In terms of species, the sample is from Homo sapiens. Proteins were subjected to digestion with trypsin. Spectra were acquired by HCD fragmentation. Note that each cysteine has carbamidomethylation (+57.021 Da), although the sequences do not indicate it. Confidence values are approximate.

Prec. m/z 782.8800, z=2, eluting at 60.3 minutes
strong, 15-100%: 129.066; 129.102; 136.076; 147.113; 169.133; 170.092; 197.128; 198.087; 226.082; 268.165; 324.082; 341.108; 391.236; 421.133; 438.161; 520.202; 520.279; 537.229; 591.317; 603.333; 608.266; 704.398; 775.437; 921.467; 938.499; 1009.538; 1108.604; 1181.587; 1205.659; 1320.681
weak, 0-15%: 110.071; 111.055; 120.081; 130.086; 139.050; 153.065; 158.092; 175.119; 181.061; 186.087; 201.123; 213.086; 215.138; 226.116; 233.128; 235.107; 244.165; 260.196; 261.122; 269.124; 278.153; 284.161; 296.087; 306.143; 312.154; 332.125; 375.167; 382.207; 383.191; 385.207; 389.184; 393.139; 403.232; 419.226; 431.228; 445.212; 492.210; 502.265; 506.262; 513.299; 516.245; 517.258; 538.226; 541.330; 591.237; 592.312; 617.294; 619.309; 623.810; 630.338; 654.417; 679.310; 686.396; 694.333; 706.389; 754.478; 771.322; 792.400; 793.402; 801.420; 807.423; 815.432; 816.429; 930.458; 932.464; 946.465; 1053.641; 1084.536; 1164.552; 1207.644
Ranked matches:
1) (carb)-SNDPVAYALAEMLK (fairly confident)
Molecular formula: C68H109N17O23S
Theoretical neutral mass: 1563.7603 Da
Mass error: -9.5 ppm
Share of listed intensity explained: 53%
Bonds covered: 12 of 13
Protein match: Tropomodulin-1 (TMOD1, P28289)
Organism: Homo sapiens
Measured neutral mass: 1563.745 Da
Matched peaks: 129.102 y1-18, 130.086 y1-17, 136.076 Y immonium, 147.113 y1, 169.133 internal PV-28, 197.128 internal PV, 213.086 internal DP, 235.107 internal AY, 260.196 y2, 268.165 internal PVA, 306.143 internal AYA, 312.154 internal DPV, 332.125 internal AEM, 383.191 internal DPVA, 385.207 internal ALAE, 391.236 y3, 419.226 internal AYAL, 431.228 internal PVAY, 445.212 internal LAEM, 502.265 y4-18, 520.279 y4, 538.226 b5-18, 591.317 y5, 603.333 y11^2, 686.396 y6-18, 704.398 y6, 775.437 y7, 921.467 y8-17, 938.499 y8, 1009.538 y9, 1108.604 y10, 1205.659 y11, 1320.681 y12